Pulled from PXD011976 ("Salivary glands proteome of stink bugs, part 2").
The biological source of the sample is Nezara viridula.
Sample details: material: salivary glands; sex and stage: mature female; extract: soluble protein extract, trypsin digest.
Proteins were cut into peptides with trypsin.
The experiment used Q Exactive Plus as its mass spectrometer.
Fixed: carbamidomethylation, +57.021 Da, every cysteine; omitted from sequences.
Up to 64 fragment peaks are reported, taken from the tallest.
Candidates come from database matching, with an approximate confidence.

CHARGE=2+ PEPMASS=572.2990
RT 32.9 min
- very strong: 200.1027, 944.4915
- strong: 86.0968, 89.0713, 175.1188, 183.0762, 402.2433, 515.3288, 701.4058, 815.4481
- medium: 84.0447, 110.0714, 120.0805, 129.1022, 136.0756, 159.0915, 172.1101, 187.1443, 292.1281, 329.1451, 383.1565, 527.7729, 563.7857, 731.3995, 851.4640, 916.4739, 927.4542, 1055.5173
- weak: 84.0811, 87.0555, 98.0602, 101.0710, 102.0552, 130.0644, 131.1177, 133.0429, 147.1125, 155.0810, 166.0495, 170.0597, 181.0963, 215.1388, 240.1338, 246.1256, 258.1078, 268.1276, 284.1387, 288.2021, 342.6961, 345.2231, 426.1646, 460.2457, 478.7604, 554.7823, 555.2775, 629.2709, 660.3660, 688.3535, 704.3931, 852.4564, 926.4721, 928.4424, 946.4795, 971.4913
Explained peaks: Imm-E-H2O = 84.0447, Imm-L/I = 86.0968, Imm-N = 87.0555, Imm-Q = 101.0710, Imm-E = 102.0552, Imm-W = 159.0915, a2 = 172.1101, y1 = 175.1188, b2-NH3 = 183.0762, b2 = 200.1027, internal QE = 258.1078, y2 = 288.2021, b3 = 329.1451, y5-NH3²⁺ = 342.6961, y3 = 402.2433, b4-NH3 = 426.1646, y4 = 515.3288, y8-H2O²⁺ = 527.7729, precursor-NH3²⁺ = 563.7857, b5 = 629.2709, y5 = 701.4058, y6 = 815.4481, y7-H2O = 926.4721, y7 = 944.4915, y8-NH3 = 1055.5173
Candidate: AQENWINLR, 0.99
Modified residues: none; Precursor error: +0.2 ppm; Bond coverage: 7 of 8; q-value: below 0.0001; Source protein: Transport and Golgi organization protein 1 (NEZAVI_LOCUS14855, A0A9P0HSU4); Residues: 688-696